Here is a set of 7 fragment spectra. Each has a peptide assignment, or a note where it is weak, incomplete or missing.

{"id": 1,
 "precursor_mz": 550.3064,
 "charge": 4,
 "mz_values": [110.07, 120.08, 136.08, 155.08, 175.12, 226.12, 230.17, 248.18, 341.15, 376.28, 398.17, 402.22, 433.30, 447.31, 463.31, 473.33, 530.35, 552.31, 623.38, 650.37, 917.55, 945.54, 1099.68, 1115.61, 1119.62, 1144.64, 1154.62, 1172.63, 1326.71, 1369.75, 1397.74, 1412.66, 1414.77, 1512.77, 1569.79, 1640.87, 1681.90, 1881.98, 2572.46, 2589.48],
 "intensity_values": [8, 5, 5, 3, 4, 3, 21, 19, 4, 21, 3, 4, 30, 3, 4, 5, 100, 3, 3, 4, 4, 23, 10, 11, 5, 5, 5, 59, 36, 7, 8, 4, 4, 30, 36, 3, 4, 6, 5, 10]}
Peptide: [TMT6plex]-GDK[TMT6plex]GEP[Oxidation]GGPGADGVPGK[TMT6plex] [0.75] / anything else [0.25]
Annotation: 530.35 [y3]; 1172.63 [b8]; 1326.71 [b10]; 1569.79 [b13]; 1512.77 [b12]; 433.30 [y2]; 945.54 [b5]; 230.17 [intact tag]; 376.28 [y1]; 1115.61 [b7]; 1397.74 [b11]; 1369.75 [a11]; 1144.64 [a8]; 1154.62 [b8-18]; 917.55 [a5]; 402.22 [b2]; 341.15 [internal-PGAD]; 398.17 [internal-PGADG]; 155.08 [internal-GP]; 226.12 [internal-PGA]

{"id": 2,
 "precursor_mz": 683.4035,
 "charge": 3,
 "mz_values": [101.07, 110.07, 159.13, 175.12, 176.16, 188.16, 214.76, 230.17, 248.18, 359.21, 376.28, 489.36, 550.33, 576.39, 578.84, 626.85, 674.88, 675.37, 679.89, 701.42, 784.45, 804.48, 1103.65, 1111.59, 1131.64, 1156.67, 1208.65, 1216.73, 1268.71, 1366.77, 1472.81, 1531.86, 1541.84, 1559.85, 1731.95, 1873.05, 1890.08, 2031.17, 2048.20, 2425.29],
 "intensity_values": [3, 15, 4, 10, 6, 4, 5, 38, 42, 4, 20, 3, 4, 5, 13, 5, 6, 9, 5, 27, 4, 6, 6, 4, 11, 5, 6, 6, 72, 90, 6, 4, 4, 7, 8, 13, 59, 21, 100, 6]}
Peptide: [TMT6plex]-EETK[TMT6plex]GQINNSIK[TMT6plex] [0.90]
Annotation: 2048.20 [precursor]; 230.17 [intact tag]; 376.28 [y1]; 1131.64 [b6]; 1559.85 [b10]; 804.48 [y5]; 1103.65 [a6]; 1472.81 [b9]; 679.89 [b8^2]; 576.39 [y3]; 359.21 [b1]; 1541.84 [b10-18]; 1531.86 [a10]; 101.07 [Imm-Q]; 489.36 [y2]

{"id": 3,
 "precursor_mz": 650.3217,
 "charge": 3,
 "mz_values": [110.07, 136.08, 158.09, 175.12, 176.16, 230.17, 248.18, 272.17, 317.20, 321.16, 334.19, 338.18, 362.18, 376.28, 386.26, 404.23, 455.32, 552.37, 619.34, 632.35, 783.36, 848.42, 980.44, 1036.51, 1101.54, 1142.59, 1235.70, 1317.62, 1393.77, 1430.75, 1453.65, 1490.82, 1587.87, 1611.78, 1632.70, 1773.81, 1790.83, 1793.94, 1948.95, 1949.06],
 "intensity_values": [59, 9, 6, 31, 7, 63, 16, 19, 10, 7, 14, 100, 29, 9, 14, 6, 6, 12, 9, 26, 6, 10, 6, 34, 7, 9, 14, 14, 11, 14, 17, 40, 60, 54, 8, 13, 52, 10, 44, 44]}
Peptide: [TMT6plex]-SSLDSEMC[Carbamidomethyl]K[TMT6plex]DYR [0.99]
Annotation: 338.18 [y2]; 230.17 [intact tag]; 1611.78 [b10]; 1948.95 [precursor]; 175.12 [y1]; 632.35 [b4]; 1317.62 [y8]; 317.20 [b1]; 848.42 [b6]; 136.08 [Imm-Y]; 321.16 [y2-17]; 1101.54 [y6]; 404.23 [b2]; 158.09 [y1-17]

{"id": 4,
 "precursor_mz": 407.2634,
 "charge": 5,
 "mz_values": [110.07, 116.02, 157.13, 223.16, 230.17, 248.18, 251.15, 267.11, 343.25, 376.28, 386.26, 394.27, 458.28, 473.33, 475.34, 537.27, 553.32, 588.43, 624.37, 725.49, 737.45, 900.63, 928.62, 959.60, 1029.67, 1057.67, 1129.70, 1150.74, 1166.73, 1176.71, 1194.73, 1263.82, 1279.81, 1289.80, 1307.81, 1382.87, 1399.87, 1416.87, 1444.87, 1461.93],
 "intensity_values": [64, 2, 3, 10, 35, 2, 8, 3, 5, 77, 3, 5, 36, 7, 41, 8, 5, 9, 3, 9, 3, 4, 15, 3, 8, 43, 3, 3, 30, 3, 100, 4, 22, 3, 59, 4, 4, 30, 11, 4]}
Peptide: [TMT6plex]-IDIK[TMT6plex]EHLHIVK[TMT6plex] [0.99]
Annotation: 1194.73 [b6]; 376.28 [y1]; 110.07 [Imm-H]; 1307.81 [b7]; 1057.67 [b5]; 475.34 [y2]; 458.28 [b2]; 230.17 [intact tag]; 1166.73 [a6]; 1416.87 [a8]; 1279.81 [a7]; 928.62 [b4]; 1444.87 [b8]; 223.16 [internal-HL-28]; 725.49 [y4]; 588.43 [y3]; 1029.67 [a5]; 251.15 [internal-HL]; 343.25 [b1]; 900.63 [a4]; 1461.93 [y8]; 737.45 [internal-IK[TMT6plex]EH]; 1176.71 [b6-18]; 267.11 [internal-EH]; 624.37 [internal-K[TMT6plex]EH]; 1289.80 [b7-18]

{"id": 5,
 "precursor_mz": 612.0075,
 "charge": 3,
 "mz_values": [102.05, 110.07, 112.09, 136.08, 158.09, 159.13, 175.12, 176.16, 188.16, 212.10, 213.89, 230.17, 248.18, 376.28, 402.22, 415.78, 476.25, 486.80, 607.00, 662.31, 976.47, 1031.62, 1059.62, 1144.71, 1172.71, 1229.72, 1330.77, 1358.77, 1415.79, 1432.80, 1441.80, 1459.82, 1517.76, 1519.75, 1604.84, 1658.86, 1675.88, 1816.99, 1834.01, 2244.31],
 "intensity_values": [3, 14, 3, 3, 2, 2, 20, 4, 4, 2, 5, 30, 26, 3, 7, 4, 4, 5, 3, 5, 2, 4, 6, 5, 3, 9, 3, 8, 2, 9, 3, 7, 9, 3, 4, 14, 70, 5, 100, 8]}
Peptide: [TMT6plex]-GDK[TMT6plex]VNSLGETAER [0.99]
Annotation: 1834.01 [precursor]; 230.17 [intact tag]; 175.12 [y1]; 1432.80 [y11]; 1229.72 [b8]; 1358.77 [b9]; 402.22 [b2]; 1459.82 [b10]; 1059.62 [b6]; 662.31 [y6]; 486.80 [b5^2]; 1144.71 [a7]; 1031.62 [a6]; 476.25 [y4]; 1172.71 [b7]; 1330.77 [a9]; 102.05 [Imm-E]; 1441.80 [b10-18]; 112.09 [Imm-R-17]; 158.09 [y1-17]; 976.47 [y9]

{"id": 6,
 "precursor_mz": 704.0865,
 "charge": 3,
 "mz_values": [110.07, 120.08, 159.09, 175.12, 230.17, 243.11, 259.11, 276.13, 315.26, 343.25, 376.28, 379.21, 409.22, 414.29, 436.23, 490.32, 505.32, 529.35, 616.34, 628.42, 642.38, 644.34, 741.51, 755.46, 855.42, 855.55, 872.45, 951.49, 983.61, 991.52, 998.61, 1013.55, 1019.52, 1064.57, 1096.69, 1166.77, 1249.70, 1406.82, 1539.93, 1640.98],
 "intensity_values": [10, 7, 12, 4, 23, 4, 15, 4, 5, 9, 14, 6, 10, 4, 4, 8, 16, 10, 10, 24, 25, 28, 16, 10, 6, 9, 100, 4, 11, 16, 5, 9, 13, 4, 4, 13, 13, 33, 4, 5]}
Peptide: [TMT6plex]-LSVVLNQLC[Carbamidomethyl]VLHEK[TMT6plex] [0.99]
Annotation: 642.38 [y3]; 628.42 [b4]; 230.17 [intact tag]; 741.51 [b5]; 505.32 [y2]; 376.28 [y1]; 983.61 [b7]; 529.35 [b3]; 755.46 [y4]; 110.07 [Imm-H]; 343.25 [b1]; 855.55 [b6]; 315.26 [a1]; 1096.69 [b8]

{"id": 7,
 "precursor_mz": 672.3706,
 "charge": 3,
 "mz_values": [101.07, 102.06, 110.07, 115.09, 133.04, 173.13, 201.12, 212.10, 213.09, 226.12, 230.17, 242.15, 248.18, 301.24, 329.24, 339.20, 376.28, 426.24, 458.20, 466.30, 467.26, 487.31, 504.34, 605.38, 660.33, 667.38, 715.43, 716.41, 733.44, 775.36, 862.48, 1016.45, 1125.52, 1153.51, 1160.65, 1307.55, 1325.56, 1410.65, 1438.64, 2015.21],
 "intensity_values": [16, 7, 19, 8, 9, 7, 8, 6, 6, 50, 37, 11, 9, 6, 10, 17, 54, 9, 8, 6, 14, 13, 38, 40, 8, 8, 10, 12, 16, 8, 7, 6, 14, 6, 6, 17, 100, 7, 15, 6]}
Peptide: ISPQIQLSGQTEQTQK[TMT6plex] [0.99]
Annotation: 376.28 [y1]; 605.38 [y3]; 504.34 [y2]; 230.17 [intact tag]; 339.20 [internal-PQI]; 733.44 [y4]; 101.07 [Imm-Q]; 467.26 [internal-PQIQ]; 487.31 [y2-17]; 716.41 [y4-17]; 715.43 [y4-18]; 426.24 [b4]; 667.38 [b6]; 201.12 [b2]; 102.06 [Imm-E]; 173.13 [a2]; 862.48 [y5]

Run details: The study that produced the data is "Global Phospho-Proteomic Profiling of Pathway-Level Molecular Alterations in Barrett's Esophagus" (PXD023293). The sample was obtained from Homo sapiens. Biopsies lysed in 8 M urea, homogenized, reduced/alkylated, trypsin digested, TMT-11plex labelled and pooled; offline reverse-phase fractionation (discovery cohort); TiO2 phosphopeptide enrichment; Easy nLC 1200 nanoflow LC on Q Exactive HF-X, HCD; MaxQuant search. The sample was digested using trypsin. Acquisition instrument: Q Exactive HF-X. Peaks come from MaxQuant's processed lists, in which most multiply charged fragments are given as 1+.